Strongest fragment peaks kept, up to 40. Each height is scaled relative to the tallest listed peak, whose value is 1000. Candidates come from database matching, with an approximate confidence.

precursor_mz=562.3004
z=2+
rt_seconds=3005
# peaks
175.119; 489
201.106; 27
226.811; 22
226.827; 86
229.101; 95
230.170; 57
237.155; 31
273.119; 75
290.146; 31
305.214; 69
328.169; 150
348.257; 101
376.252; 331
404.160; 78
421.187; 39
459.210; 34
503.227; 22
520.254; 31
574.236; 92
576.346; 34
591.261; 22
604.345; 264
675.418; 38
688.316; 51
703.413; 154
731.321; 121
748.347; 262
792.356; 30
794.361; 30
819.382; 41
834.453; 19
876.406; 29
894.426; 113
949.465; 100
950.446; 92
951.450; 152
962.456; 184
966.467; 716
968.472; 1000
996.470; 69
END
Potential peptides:
  (tmtpro)-APMVMDR [0.99]
Monoisotopic mass: 1122.5850 Da
Intensity explained: 45%
Order taken from the database: P2-M3
Peak assignments: y1 175.12 | b1 376.25 | b3 604.35 | y6 748.35 | b4 703.41 | int PMV 328.17 | y6-NH3 731.32 | a1 348.26 | int PMVMD 574.24 | y3-NH3 404.16 | y2-NH3 273.12 | cleaved tag 305.21 | y3 421.19 | a4 675.42 | a3 576.35 | int PMVM 459.21 | y2 290.15 | y4 520.25 | y4-NH3 503.23 | b5 834.45

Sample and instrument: The sample was digested using trypsin. What were the spectra measured on? Orbitrap Fusion Lumos.